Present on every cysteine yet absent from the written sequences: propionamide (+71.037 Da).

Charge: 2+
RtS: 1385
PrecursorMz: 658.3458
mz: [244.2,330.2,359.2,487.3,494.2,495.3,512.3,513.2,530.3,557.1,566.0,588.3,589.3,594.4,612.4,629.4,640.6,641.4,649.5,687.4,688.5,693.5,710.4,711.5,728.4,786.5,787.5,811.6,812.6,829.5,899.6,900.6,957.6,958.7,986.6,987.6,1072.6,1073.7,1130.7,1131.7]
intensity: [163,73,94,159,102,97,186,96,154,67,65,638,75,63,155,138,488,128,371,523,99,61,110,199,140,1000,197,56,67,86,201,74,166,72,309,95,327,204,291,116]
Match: NAGSSIVVTQDPK (0.99)
PTMs: none
Theoretical neutral mass: 1314.6779 Da
Mass error: -0.7 ppm
Backbone bonds with an ion: 10 of 12
Order not shown by the fragments: N1-A2, P12-K13
Assigned peaks: 244.2 [y2], 330.2 [b4], 359.2 [y3], 487.3 [y4], 512.3 [b6-H2O], 530.3 [b6], 566.0 [y11^2+], 588.3 [y5], 589.3 [y5 iso1], 612.4 [b7-NH3], 629.4 [b7], 649.5 [prec-H2O^2+], 687.4 [y6], 688.5 [y6 iso1], 710.4 [b8-H2O], 711.5 [b8-NH3], 728.4 [b8], 786.5 [y7], 787.5 [y7 iso1], 811.6 [b9-H2O], 812.6 [b9-NH3], 829.5 [b9], 899.6 [y8], 900.6 [y8 iso1], 957.6 [b10], 958.7 [b10 iso1], 986.6 [y9], 987.6 [y9 iso1], 1072.6 [b11], 1073.7 [y10], 1130.7 [y11], 1131.7 [y11 iso1]

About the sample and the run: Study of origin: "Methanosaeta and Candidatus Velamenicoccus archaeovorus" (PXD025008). Recorded for this sample: run type: fraction series; organism: Methanosaeta and Candidatus Velamenicoccus archaeovorus (enrichment culture); material: cells; medium: methanogenic medium with limonene as carbon source; extract: 10 000 S pellet (10kS cells); fraction: gel slice 02. Proteins were digested with trypsin. Fragmentation: CID; instrument: LTQ Orbitrap Velos. Fragment m/z values are accurate only to about 0.5.